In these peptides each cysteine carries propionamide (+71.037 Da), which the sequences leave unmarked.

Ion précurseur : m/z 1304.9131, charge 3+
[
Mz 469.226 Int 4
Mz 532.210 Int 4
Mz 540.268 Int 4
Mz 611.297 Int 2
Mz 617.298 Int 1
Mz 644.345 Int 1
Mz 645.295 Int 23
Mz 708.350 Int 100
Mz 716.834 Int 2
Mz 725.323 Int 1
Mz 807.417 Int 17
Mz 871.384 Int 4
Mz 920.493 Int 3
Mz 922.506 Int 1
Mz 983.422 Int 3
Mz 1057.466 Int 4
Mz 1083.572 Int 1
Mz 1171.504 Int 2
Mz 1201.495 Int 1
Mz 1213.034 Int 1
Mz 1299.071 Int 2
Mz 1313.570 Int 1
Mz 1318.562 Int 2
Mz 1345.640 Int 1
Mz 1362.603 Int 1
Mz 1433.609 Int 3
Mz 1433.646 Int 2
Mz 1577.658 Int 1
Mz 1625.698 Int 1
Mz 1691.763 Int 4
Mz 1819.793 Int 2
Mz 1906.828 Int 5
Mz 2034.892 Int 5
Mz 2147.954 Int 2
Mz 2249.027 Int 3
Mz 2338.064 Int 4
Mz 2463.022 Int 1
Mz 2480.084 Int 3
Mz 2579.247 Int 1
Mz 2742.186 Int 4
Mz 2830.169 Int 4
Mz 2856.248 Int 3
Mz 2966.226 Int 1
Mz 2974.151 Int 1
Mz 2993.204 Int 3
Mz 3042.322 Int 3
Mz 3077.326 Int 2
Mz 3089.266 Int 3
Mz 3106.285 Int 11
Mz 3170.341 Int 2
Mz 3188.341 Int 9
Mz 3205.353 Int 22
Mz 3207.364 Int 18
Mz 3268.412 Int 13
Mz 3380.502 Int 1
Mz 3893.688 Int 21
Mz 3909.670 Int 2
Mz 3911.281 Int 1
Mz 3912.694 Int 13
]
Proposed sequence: CVEELPEWNFDGSSTLQSEGSNSDM(+15.99)YLVPAAM(+15.99)FR [0.99]
Modified residues: oxidation on M25 and oxidation on M32; Formula: C168H250N42O60S3; Calculated mass: 3911.6965 Da; Precursor error: +5.4 ppm; Bonds covered: 22 of 33; From protein: Glutamine synthetase (GLUL, P15104); Location: 53-86; Order not fixed by the main ion series: C1-E4, P6-E7, G12-S13, E19-N22, D24-M25, M32-R34
Explained peaks:
469.226 y3
532.210 b4
540.268 y4
611.297 y5
617.298 a5
645.295 b5
708.350 y6
716.834 y12^2+
807.417 y7
871.384 b7
920.493 y8
1057.466 b8
1083.572 y9
1171.504 b9
1318.562 b10
1345.640 y11
1362.603 y25-H2O^2+
1433.609 b11
1577.658 b13
1625.698 y29-H2O^2+
1819.793 y16
1906.828 y17
2034.892 y18
2147.954 y19
2249.027 y20
2463.022 b22-H2O
2480.084 y23
2742.186 y25
2830.169 b25
2856.248 y26
2993.204 b26
3042.322 y27
3089.266 b27-NH3
3106.285 b27
3188.341 b28-NH3
3205.353 b28
3268.412 y29
3380.502 b31-CH4SO
3912.694 precursor

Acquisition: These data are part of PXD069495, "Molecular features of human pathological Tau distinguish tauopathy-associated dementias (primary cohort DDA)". Taxon: Homo sapiens. The sample: material: cerebral cortex; clinical group: Alzheimer disease; extract: sarkosyl-insoluble fraction. Protease for the digest: trypsin. Source instrument: timsTOF Pro.